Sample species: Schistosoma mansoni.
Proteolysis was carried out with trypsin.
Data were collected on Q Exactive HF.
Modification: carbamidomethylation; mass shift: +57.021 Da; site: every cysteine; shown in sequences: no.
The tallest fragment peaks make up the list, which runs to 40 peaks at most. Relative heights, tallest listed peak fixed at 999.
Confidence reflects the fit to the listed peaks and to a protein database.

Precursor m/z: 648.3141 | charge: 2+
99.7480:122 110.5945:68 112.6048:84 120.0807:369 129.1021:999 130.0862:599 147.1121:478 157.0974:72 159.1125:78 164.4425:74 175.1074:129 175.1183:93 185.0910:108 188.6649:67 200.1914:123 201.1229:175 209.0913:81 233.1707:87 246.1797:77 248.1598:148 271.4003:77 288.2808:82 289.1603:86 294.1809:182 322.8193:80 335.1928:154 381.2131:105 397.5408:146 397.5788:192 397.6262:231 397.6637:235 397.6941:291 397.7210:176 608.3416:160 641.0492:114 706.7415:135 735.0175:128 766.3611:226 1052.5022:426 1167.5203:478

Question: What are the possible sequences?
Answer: KDSNNELNSFK - confident

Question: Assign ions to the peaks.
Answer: F immonium 120.0807, y1-18 129.1021, y1-17 130.0862, y1 147.1121, y2 294.1809, y3 381.2131, y5 608.3416, y9 1052.5022, y10 1167.5203

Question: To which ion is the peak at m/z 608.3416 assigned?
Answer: Ion y5 is the peak at m/z 608.3416: the last 5 residues (LNSFK), charge 1+.

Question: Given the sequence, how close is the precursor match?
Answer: m/z calculated: 648.3149. Resulting error: -1.3 ppm.

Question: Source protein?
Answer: Endostatin domain-containing protein (A0A3Q0KKZ7), residues 390 to 400; number of other genes with the same peptide: 1.